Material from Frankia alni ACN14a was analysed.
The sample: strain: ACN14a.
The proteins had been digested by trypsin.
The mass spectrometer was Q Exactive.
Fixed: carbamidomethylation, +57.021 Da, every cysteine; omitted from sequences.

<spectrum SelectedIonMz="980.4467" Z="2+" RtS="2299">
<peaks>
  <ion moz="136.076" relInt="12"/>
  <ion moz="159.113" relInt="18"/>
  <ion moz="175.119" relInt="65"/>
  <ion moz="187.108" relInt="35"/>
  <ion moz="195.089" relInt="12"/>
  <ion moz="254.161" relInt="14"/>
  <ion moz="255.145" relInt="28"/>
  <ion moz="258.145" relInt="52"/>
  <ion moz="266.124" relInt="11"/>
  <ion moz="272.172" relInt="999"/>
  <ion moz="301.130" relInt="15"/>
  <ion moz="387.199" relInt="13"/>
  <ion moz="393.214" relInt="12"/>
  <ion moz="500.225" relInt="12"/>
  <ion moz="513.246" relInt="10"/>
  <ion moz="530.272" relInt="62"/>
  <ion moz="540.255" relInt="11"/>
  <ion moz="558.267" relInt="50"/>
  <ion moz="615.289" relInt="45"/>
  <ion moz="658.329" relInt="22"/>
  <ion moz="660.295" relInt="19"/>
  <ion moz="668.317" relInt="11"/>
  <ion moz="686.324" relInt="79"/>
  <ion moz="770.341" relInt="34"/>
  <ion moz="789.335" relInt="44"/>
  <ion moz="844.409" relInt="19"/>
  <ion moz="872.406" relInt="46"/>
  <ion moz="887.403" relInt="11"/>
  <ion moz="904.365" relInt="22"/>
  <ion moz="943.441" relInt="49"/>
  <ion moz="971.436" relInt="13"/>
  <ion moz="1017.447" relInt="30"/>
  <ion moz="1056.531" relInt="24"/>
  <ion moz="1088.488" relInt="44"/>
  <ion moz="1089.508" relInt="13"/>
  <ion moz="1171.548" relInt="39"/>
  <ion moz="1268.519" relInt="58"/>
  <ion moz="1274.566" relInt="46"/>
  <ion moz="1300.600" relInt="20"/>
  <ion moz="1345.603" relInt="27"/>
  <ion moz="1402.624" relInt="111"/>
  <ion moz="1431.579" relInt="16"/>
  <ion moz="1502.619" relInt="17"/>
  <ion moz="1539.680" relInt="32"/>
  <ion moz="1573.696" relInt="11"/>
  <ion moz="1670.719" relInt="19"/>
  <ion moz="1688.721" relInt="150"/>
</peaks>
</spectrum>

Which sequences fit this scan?
SVAYHGAWALDEGTDDPR (high, 99%)

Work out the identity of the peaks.
* 136.076 = Y immonium
* 159.113 = a2
* 175.119 = y1
* 187.108 = b2
* 195.089 = int(HG)
* 254.161 = y2-H2O
* 255.145 = y2-NH3
* 258.145 = b3
* 266.124 = int(HGA)
* 272.172 = y2
* 301.130 = int(YH)
* 387.199 = y3
* 500.225 = y9-H2O^2
* 530.272 = a5
* 540.255 = b5-H2O
* 558.267 = b5
* 615.289 = b6
* 658.329 = a7
* 660.295 = y6
* 668.317 = b7-H2O
* 686.324 = b7
* 770.341 = y14^2
* 789.335 = y7
* 844.409 = a8
* 872.406 = b8
* 887.403 = y16^2
* 904.365 = y8
* 943.441 = b9
* 971.436 = parent-H2O^2
* 1017.447 = y9
* 1056.531 = b10
* 1088.488 = y10
* 1171.548 = b11
* 1274.566 = y11
* 1300.600 = b12
* 1345.603 = y12
* 1402.624 = y13
* 1539.680 = y14
* 1573.696 = b15
* 1670.719 = b16-H2O
* 1688.721 = b16

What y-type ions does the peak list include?
y1, y2, y3, y6, y7, y8, y9, y10, y11, y12, y13, y14 and y16.